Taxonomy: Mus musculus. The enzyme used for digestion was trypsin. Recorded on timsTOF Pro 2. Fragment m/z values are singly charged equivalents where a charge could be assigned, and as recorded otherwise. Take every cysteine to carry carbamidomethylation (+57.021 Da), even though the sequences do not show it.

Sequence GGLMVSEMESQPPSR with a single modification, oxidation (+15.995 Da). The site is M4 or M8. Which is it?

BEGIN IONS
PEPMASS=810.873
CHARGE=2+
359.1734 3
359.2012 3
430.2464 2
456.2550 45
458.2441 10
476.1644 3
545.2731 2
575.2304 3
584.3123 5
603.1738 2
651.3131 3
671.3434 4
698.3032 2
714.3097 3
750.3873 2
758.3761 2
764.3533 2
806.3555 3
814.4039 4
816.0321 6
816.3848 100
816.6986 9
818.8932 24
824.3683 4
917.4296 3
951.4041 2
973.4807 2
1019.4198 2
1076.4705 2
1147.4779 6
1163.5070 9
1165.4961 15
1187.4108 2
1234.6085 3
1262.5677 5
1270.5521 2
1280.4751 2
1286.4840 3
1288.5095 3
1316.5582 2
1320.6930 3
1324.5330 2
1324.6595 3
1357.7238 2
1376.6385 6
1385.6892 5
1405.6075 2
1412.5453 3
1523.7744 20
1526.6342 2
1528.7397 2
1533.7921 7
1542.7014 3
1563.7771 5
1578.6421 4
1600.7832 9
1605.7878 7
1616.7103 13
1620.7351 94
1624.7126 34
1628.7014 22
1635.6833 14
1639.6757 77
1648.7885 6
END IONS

It is on M8, making the peptide GGLMVSEM(ox)ESQPPSR. Checked against b5 at 458.2441, y10 at 1163.5070 and y11 at 1262.5677: M8 fits, no fit for M4.

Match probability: 99%
Peak annotations: 359.17: b4, 359.20: y3, 430.25: a5, 456.26: y4, 458.24: b5, 545.27: b6, 584.31: y5, 671.34: y6, 1019.42: b10-H2O, 1076.47: y9, 1147.48: b11-H2O, 1163.51: y10, 1165.50: b11, 1262.57: y11, 1620.74: prec